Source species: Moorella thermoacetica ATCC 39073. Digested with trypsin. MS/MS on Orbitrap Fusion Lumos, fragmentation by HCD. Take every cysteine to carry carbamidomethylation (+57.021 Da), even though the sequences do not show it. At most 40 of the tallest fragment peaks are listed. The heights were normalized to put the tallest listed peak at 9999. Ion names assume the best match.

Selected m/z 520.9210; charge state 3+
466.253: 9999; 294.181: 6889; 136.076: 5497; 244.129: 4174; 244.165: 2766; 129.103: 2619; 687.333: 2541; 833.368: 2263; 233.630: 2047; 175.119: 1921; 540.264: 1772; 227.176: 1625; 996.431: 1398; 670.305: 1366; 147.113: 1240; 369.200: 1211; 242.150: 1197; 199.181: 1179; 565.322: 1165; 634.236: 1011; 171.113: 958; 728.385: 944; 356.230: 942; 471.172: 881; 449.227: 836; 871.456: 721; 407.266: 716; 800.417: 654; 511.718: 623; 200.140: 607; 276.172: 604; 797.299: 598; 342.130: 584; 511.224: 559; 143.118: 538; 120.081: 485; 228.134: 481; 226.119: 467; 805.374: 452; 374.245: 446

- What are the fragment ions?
  y1 at 175.119, y3 at 369.200, y4 at 466.253, y4(2+) at 233.630, y5 at 565.322, y6 at 728.385, b2 at 200.140, b6 at 670.305, b7 at 833.368, b8 at 996.431, y4-NH3 at 449.227, a7 at 805.374, internal-PDE at 342.130, internal-PDEE at 471.172, internal-PDEEY at 634.236, internal-PDEEYY at 797.299, Imm-Y at 136.076

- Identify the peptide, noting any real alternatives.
  KAPDEEYYVPGHR (prob. 99%)
Probably mixed in: VAALFGGGGHR (2+), giving b2 at 171.113, b3 at 242.150, y6 at 540.264, y7 at 687.333, y8 at 800.417, y9 at 871.456